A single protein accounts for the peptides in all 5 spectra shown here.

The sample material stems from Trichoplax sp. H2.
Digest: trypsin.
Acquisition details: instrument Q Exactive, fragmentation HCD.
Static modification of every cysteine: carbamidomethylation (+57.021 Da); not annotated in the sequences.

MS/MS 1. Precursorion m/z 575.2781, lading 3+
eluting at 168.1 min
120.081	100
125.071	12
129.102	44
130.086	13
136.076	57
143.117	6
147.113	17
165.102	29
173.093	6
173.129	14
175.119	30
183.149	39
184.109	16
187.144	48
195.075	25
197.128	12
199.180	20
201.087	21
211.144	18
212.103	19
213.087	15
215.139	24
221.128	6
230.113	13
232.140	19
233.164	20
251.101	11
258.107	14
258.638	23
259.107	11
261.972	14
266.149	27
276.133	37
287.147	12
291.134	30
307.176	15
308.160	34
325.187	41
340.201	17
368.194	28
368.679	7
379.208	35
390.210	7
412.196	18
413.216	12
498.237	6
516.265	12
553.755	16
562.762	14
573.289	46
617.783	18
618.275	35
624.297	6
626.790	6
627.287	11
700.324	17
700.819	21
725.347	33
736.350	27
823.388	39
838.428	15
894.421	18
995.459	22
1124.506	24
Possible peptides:
1. NPIFQETASYGHFGR, 0.99
Matched peaks:
120.081	100 = Imm-F
125.071	12 = ?
129.102	44 = ?
130.086	13 = ?
136.076	57 = Imm-Y
143.117	6 = ?
147.113	17 = ?
165.102	29 = ?
173.093	6 = internal TA
173.129	14 = ?
175.119	30 = y1
183.149	39 = internal PI-CO
184.109	16 = a2
187.144	48 = ?
195.075	25 = b2-NH3
197.128	12 = ?
199.180	20 = ?
201.087	21 = ?
211.144	18 = internal PI
212.103	19 = b2
213.087	15 = ?
215.139	24 = ?
221.128	6 = ?
230.113	13 = internal QE-CO
232.140	19 = y2
233.164	20 = ?
251.101	11 = internal SY
258.107	14 = internal QE
258.638	23 = y4 2+
259.107	11 = ?
261.972	14 = ?
266.149	27 = ?
276.133	37 = internal FQ
287.147	12 = y5 2+
291.134	30 = ?
307.176	15 = b3-H2O
308.160	34 = b3-NH3
325.187	41 = b3
340.201	17 = ?
368.194	28 = ?
368.679	7 = y6 2+
379.208	35 = y3
390.210	7 = ?
412.196	18 = y7 2+
413.216	12 = ?
498.237	6 = y9 2+
516.265	12 = y4
553.755	16 = y10-H2O 2+
562.762	14 = y10 2+
573.289	46 = y5
617.783	18 = y11-H2O 2+
618.275	35 = y11-NH3 2+
624.297	6 = ?
626.790	6 = y11 2+
627.287	11 = ?
700.324	17 = y12 2+
700.819	21 = y12 2+ isotope
725.347	33 = ?
736.350	27 = y6
823.388	39 = y7
838.428	15 = ?
894.421	18 = y8
995.459	22 = y9
1124.506	24 = y10

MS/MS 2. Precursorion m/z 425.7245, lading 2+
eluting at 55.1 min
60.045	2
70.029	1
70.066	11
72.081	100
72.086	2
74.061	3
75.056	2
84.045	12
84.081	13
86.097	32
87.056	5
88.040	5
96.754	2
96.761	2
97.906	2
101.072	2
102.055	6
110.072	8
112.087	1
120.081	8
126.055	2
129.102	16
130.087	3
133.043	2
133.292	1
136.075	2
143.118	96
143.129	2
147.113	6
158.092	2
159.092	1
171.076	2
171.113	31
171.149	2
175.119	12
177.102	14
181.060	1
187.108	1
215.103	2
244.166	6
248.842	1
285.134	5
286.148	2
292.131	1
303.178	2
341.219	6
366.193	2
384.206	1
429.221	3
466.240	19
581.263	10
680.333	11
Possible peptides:
1. AVVDYQR, 0.98
Matched peaks:
60.045	2 = ?
70.029	1 = ?
70.066	11 = ?
72.081	100 = Imm-V
72.086	2 = ?
74.061	3 = ?
75.056	2 = ?
84.045	12 = Imm-Q-NH3
84.081	13 = ?
86.097	32 = ?
87.056	5 = ?
88.040	5 = Imm-D
96.754	2 = ?
96.761	2 = ?
97.906	2 = ?
101.072	2 = Imm-Q
102.055	6 = ?
110.072	8 = ?
112.087	1 = Imm-R-NH3
120.081	8 = ?
126.055	2 = ?
129.102	16 = ?
130.087	3 = ?
133.043	2 = ?
133.292	1 = ?
136.075	2 = Imm-Y
143.118	96 = a2
143.129	2 = ?
147.113	6 = ?
158.092	2 = y1-NH3
159.092	1 = ?
171.076	2 = ?
171.113	31 = b2
171.149	2 = ?
175.119	12 = y1
177.102	14 = ?
181.060	1 = ?
187.108	1 = internal VD-CO
215.103	2 = internal VD
244.166	6 = ?
248.842	1 = ?
285.134	5 = ?
286.148	2 = y2-NH3
292.131	1 = internal YQ
303.178	2 = y2
341.219	6 = ?
366.193	2 = ?
384.206	1 = ?
429.221	3 = ?
466.240	19 = y3
581.263	10 = y4
680.333	11 = y5

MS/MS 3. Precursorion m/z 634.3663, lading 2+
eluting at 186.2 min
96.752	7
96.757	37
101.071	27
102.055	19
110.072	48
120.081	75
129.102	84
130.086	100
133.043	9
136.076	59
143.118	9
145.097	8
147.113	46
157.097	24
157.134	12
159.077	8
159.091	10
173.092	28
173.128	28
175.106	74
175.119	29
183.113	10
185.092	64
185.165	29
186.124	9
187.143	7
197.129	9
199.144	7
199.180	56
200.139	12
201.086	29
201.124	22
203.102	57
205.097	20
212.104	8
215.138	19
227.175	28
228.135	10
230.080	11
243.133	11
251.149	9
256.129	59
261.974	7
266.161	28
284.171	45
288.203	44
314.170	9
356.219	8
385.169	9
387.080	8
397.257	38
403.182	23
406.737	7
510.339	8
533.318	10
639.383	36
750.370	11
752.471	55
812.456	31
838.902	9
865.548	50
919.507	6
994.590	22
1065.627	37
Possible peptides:
1. TTAELLEIIHK, 0.99
Matched peaks:
96.752	7 = ?
96.757	37 = ?
101.071	27 = ?
102.055	19 = Imm-E
110.072	48 = Imm-H
120.081	75 = ?
129.102	84 = y1-H2O
130.086	100 = y1-NH3
133.043	9 = ?
136.076	59 = ?
143.118	9 = ?
145.097	8 = internal TA-CO
147.113	46 = y1
157.097	24 = ?
157.134	12 = ?
159.077	8 = ?
159.091	10 = ?
173.092	28 = internal TA
173.128	28 = ?
175.106	74 = a2
175.119	29 = ?
183.113	10 = ?
185.092	64 = b2-H2O
185.165	29 = ?
186.124	9 = ?
187.143	7 = ?
197.129	9 = ?
199.144	7 = ?
199.180	56 = internal LL-CO
200.139	12 = ?
201.086	29 = internal AE
201.124	22 = ?
203.102	57 = b2
205.097	20 = ?
212.104	8 = ?
215.138	19 = internal EL-CO
227.175	28 = internal LL
228.135	10 = ?
230.080	11 = ?
243.133	11 = internal EL
251.149	9 = internal IH
256.129	59 = b3-H2O
261.974	7 = ?
266.161	28 = y2-H2O
284.171	45 = y2
288.203	44 = ?
314.170	9 = internal AEL
356.219	8 = internal ELL
385.169	9 = b4-H2O
387.080	8 = ?
397.257	38 = y3
403.182	23 = b4
406.737	7 = ?
510.339	8 = y4
533.318	10 = y9 2+
639.383	36 = y5
750.370	11 = ?
752.471	55 = y6
812.456	31 = ?
838.902	9 = ?
865.548	50 = y7
919.507	6 = ?
994.590	22 = y8
1065.627	37 = y9

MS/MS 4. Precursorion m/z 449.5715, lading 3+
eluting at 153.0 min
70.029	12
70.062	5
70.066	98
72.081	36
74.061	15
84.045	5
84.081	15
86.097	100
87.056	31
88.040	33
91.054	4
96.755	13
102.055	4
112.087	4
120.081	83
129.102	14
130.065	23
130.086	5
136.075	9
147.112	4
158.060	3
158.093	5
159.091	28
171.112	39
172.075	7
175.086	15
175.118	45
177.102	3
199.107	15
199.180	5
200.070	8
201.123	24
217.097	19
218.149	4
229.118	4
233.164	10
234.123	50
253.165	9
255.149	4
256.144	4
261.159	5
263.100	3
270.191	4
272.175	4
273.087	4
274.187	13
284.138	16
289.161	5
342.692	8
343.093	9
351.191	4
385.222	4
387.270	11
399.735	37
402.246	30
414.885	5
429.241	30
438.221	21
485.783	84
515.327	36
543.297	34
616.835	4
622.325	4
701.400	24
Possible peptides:
1. NFDLRPGCIVR, 0.99
Matched peaks:
70.029	12 = ?
70.062	5 = ?
70.066	98 = Imm-P
72.081	36 = Imm-V
74.061	15 = ?
84.045	5 = ?
84.081	15 = ?
86.097	100 = Imm-L/I
87.056	31 = a1
88.040	33 = Imm-D
91.054	4 = ?
96.755	13 = ?
102.055	4 = ?
112.087	4 = Imm-R-NH3
120.081	83 = Imm-F
129.102	14 = ?
130.065	23 = ?
130.086	5 = ?
136.075	9 = ?
147.112	4 = ?
158.060	3 = ?
158.093	5 = y1-NH3
159.091	28 = ?
171.112	39 = ?
172.075	7 = ?
175.086	15 = ?
175.118	45 = y1
177.102	3 = ?
199.107	15 = ?
199.180	5 = ?
200.070	8 = ?
201.123	24 = internal DL-CO
217.097	19 = ?
218.149	4 = ?
229.118	4 = internal DL
233.164	10 = ?
234.123	50 = a2
253.165	9 = ?
255.149	4 = ?
256.144	4 = ?
261.159	5 = ?
263.100	3 = internal FD
270.191	4 = internal LR
272.175	4 = ?
273.087	4 = ?
274.187	13 = y2
284.138	16 = ?
289.161	5 = ?
342.692	8 = ?
343.093	9 = ?
351.191	4 = y6 2+
385.222	4 = ?
387.270	11 = y3
399.735	37 = ?
402.246	30 = ?
414.885	5 = ?
429.241	30 = y7 2+
438.221	21 = ?
485.783	84 = y8 2+
515.327	36 = ?
543.297	34 = y9 2+
616.835	4 = y10 2+
622.325	4 = ?
701.400	24 = ?

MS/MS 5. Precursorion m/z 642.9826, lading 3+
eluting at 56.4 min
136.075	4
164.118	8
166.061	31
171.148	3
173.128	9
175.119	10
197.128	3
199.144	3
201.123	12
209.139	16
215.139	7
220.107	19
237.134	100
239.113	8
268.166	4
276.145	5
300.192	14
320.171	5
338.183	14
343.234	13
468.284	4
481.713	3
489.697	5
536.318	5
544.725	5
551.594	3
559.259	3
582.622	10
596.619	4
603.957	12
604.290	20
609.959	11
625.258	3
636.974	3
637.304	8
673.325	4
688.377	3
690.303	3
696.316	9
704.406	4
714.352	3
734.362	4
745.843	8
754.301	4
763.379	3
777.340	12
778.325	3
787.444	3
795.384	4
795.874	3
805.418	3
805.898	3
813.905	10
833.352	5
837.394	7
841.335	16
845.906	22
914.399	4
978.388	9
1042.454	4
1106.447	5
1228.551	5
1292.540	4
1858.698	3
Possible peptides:
1. VHTVVVSVQHSESM[+15.9949]SER, 0.99
Matched peaks:
136.075	4 = ?
164.118	8 = ?
166.061	31 = ?
171.148	3 = internal VV-CO
173.128	9 = internal TV-CO
175.119	10 = y1
197.128	3 = ?
199.144	3 = internal VV
201.123	12 = internal TV
209.139	16 = a2
215.139	7 = ?
220.107	19 = ?
237.134	100 = b2
239.113	8 = internal HT
268.166	4 = ?
276.145	5 = ?
300.192	14 = internal TVV
320.171	5 = b3-H2O
338.183	14 = b3
343.234	13 = ?
468.284	4 = ?
481.713	3 = ?
489.697	5 = y8 2+
536.318	5 = b5
544.725	5 = y9-H2O 2+
551.594	3 = ?
559.259	3 = ?
582.622	10 = ?
596.619	4 = ?
603.957	12 = ?
604.290	20 = ?
609.959	11 = y16 3+
625.258	3 = y5
636.974	3 = parent-H2O 3+
637.304	8 = parent-NH3 3+
673.325	4 = ?
688.377	3 = ?
690.303	3 = y6-CH4SO
696.316	9 = y12 2+
704.406	4 = b7-H2O
714.352	3 = ?
734.362	4 = ?
745.843	8 = y13 2+
754.301	4 = y6
763.379	3 = y14-CH4SO 2+
777.340	12 = y7-CH4SO
778.325	3 = ?
787.444	3 = ?
795.384	4 = y14 2+
795.874	3 = ?
805.418	3 = ?
805.898	3 = ?
813.905	10 = y15-CH4SO 2+
833.352	5 = ?
837.394	7 = y15-NH3 2+
841.335	16 = y7
845.906	22 = y15 2+
914.399	4 = y8-CH4SO
978.388	9 = y8
1042.454	4 = y9-CH4SO
1106.447	5 = y9
1228.551	5 = y11-CH4SO
1292.540	4 = y11
1858.698	3 = ?

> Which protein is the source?
S-adenosylmethionine synthase (TRIADDRAFT_64181, B3S5D6, Trichoplax adhaerens).

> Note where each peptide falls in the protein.
AVVDYQR (69-75), VHTVVVSVQHSESMSER (194-210), TTAELLEIIHK (337-347), NFDLRPGCIVR (348-358), NPIFQETASYGHFGR (364-378).

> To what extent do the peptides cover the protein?
The peptides include 61 of the 391 residues of the protein (16%).